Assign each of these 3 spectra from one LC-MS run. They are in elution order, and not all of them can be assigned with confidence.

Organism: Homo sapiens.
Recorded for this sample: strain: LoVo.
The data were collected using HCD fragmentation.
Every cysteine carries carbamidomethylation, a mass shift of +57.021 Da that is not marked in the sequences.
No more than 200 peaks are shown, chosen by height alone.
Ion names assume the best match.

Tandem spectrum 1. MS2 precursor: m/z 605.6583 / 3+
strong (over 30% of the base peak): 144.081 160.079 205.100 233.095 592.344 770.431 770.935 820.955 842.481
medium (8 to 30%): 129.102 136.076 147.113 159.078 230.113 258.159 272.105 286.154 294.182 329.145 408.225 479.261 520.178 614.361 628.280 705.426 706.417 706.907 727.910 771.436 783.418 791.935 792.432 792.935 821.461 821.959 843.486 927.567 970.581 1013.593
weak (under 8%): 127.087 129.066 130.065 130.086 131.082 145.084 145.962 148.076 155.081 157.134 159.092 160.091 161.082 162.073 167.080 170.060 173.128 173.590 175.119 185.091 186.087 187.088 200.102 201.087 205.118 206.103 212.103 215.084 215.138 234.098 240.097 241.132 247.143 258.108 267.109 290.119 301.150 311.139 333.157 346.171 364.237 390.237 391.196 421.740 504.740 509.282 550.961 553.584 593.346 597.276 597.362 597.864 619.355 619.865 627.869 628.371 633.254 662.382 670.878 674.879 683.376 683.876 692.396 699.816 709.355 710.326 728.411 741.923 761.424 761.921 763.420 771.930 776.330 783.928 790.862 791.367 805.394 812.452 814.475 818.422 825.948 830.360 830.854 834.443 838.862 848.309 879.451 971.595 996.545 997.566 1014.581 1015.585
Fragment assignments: 147.11 (y1) | 294.18 (y2) | 408.23 (y3) | 479.26 (y4) | 592.34 (y5) | 705.43 (y6) | 842.48 (y7) | 421.74 (y7++) | 1013.59 (y8) | 627.87 (y10++) | 692.40 (y11++) | 727.91 (y12++) | 763.42 (y13++) | 791.94 (y14++) | 233.10 (b2) | 290.12 (b3) | 129.10 (y1-H2O) | 130.09 (y1-NH3) | 391.20 (y3-NH3) | 996.55 (y8-NH3) | 619.36 (y10-NH3++) | 683.38 (y11-H2O++) | 683.88 (y11-NH3++) | 783.42 (y14-NH3++) | 215.08 (b2-H2O) | 272.11 (b3-H2O) | 205.10 (a2) | 200.10 (internal GAA) | 212.10 (internal TGA-H2O) | 230.11 (internal TGA) | 301.15 (internal TGAA) | 329.15 (internal AEQ) | 333.16 (internal ANF) | 364.24 (internal HIL) | 206.10 (a2 isotope) | 234.10 (b2 isotope) | 593.35 (y5 isotope) | 628.37 (y10++ isotope) | 728.41 (y12++ isotope) | 792.43 (y14++ isotope) | 792.94 (y14++ 2nd isotope) | 843.49 (y7 isotope)
Top candidate: MTGAAEQIK[Carbamyl]HILANFK
Confidence: medium, 75%
Competing matches: [Carbamyl]-MTGAAEQIKHILANFK [very low, 25%]
Localization is not certain.

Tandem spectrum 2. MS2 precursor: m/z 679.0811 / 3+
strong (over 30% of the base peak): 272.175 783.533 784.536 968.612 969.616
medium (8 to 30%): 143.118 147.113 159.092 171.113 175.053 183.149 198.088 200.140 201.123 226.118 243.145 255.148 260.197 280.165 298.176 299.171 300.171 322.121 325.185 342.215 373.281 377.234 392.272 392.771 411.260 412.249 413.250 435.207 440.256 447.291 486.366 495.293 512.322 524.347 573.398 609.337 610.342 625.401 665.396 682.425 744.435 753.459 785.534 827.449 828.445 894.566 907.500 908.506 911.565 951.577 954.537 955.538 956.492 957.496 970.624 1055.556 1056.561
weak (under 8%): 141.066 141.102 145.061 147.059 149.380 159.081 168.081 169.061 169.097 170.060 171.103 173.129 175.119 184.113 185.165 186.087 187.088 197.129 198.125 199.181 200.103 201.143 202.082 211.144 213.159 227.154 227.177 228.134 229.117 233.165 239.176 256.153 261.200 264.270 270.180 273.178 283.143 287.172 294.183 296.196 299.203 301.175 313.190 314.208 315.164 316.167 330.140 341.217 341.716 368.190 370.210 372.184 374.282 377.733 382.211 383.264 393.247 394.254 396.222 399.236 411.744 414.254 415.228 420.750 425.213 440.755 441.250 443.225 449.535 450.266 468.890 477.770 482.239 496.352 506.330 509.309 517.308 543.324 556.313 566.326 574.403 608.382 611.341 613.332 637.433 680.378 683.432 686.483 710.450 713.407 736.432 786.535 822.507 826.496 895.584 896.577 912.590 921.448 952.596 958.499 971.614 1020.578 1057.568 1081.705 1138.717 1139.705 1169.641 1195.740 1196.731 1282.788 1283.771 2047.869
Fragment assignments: 147.11 (y1) | 260.20 (y2) | 373.28 (y3) | 486.37 (y4) | 573.40 (y5) | 686.48 (y6) | 783.53 (y7) | 392.27 (y7++) | 968.61 (y9) | 1081.71 (y10) | 1138.72 (y11) | 1195.74 (y12) | 1282.79 (y13) | 243.15 (b2) | 342.22 (b3) | 413.25 (b4) | 512.32 (b5) | 625.40 (b6) | 682.43 (b7) | 341.72 (b7++) | 753.46 (b8) | 377.23 (b8++) | 420.75 (b9++) | 954.54 (b11) | 477.77 (b11++) | 383.26 (y7-H2O++) | 894.57 (y8-NH3) | 447.29 (y8-H2O++) | 951.58 (y9-NH3) | 226.12 (b2-NH3) | 325.19 (b3-NH3) | 396.22 (b4-NH3) | 198.13 (b4-H2O++) | 495.29 (b5-NH3) | 608.38 (b6-NH3) | 665.40 (b7-NH3) | 736.43 (b8-NH3) | 411.74 (b9-H2O++) | 440.26 (b10-H2O++) | 143.12 (internal VA-CO) | 145.06 (internal SG) | 171.11 (internal VA) | 173.13 (internal LS-CO) | 183.15 (internal PL-CO) | 185.17 (internal VL-CO) | 186.09 (internal GQ) | 199.18 (internal LL-CO) | 201.12 (internal LS) | 202.08 (internal SGG) | 211.14 (internal PL) | 213.16 (internal VL) | 227.18 (internal LL) | 228.13 (internal GGI) | 270.18 (internal VAV) | 280.17 (internal PLS-H2O) | 296.20 (internal LSL-H2O) | 298.18 (internal PLS) | 299.17 (internal IGQ) | 314.21 (internal LSL) | 315.16 (internal SGGI) | 341.22 (internal AVLG) | 411.26 (internal PLSL) | 524.35 (internal PLSLL) | 261.20 (y2 isotope) | 374.28 (y3 isotope) | 377.73 (b8++ isotope) | 392.77 (y7++ isotope) | 414.25 (b4 isotope) | 440.76 (b10-H2O++ isotope) | 574.40 (y5 isotope) | 683.43 (b7 isotope) | 784.54 (y7 isotope) | 785.53 (y7 2nd isotope) | 786.54 (y7 3rd isotope) | 955.54 (b11 isotope) | 969.62 (y9 isotope) | 970.62 (y9 2nd isotope)
Top candidate: [Carbamyl]-AKVAVLGASGGIGQPLSLLLK
Confidence: high, 99%
Modified residues: carbamylation on the N-terminus
Chemical formula: C92H163N25O26
Calculated monoisotopic mass: 2034.2201 Da
Error: +0.7 ppm
Apparently also in the isolation window: WLVEFAPAFFK (2+, m/z 677.86): 294.18 (y2) | 300.17 (b2) | 399.24 (b3) | 441.25 (y3) | 609.34 (y5) | 680.38 (y6) | 827.45 (y7) | 956.49 (y8) | 1055.56 (y9)

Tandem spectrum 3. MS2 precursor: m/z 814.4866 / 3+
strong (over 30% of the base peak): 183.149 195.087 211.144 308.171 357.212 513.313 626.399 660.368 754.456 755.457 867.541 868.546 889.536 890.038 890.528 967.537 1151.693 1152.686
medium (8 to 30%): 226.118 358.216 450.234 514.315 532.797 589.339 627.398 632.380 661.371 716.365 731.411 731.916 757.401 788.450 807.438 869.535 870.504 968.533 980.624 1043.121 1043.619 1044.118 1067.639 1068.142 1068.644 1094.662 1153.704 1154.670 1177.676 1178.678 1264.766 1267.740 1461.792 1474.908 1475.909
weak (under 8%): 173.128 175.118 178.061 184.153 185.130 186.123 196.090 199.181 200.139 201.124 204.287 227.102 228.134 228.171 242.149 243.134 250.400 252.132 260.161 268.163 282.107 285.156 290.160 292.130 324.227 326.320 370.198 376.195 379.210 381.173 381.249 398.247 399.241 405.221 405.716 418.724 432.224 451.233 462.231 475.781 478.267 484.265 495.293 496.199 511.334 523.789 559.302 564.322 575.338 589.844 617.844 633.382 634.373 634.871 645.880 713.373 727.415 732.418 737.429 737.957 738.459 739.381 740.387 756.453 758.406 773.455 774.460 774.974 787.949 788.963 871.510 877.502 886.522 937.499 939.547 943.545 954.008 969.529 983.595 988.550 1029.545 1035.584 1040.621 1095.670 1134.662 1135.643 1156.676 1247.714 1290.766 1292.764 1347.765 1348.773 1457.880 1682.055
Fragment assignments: 260.16 (y3) | 357.21 (y4) | 513.31 (y5) | 626.40 (y6) | 754.46 (y7) | 867.54 (y8) | 980.62 (y9) | 1094.66 (y10) | 1151.69 (y11) | 1264.77 (y12) | 1474.91 (y14) | 737.96 (y14++) | 1067.64 (y21++) | 195.09 (b2) | 308.17 (b3) | 405.22 (b4) | 559.30 (b6) | 757.40 (b8) | 967.54 (b10) | 484.27 (b10++) | 532.80 (b11++) | 1177.68 (b12) | 589.34 (b12++) | 1290.77 (b13) | 645.88 (b13++) | 1347.77 (b14) | 731.41 (b15++) | 787.95 (b16++) | 1043.12 (b20++) | 185.13 (y2-H2O) | 242.15 (y3-H2O) | 737.43 (y7-NH3) | 1134.66 (y11-NH3) | 1457.88 (y14-NH3) | 290.16 (b3-H2O) | 739.38 (b8-H2O) | 370.20 (b8-H2O++) | 418.72 (b9-H2O++) | 523.79 (b11-H2O++) | 183.15 (internal LP-CO) | 200.14 (internal NL-CO) | 211.14 (internal LP) | 226.12 (internal PGA) | 228.13 (internal NL) | 252.13 (internal PPG) | 285.16 (internal LGN) | 324.23 (internal LPL) | 381.25 (internal PLLG) | 450.23 (internal PPGPT) | 495.29 (internal PLLGN) | 511.33 (internal LQLR) | 184.15 (internal LP-CO isotope) | 196.09 (b2 isotope) | 358.22 (y4 isotope) | 514.32 (y5 isotope) | 589.84 (b12++ isotope) | 627.40 (y6 isotope) | 731.92 (b15++ isotope) | 732.42 (b15++ 2nd isotope) | 738.46 (y14++ isotope) | 755.46 (y7 isotope) | 758.41 (b8 isotope) | 788.45 (b16++ isotope) | 868.55 (y8 isotope) | 968.53 (b10 isotope) | 969.53 (b10 2nd isotope) | 1043.62 (b20++ isotope) | 1044.12 (b20++ 2nd isotope) | 1068.14 (y21++ isotope) | 1068.64 (y21++ 2nd isotope) | 1095.67 (y10 isotope) | 1152.69 (y11 isotope) | 1178.68 (b12 isotope) | 1348.77 (b14 isotope) | 1475.91 (y14 isotope)
Top candidate: GHLPPGPTPLPLLGNLLQLRPGAL
Confidence: high, 99%
Modified residues: none
Chemical formula: C114H189N31O28
Calculated monoisotopic mass: 2440.4318 Da
Error: +2.5 ppm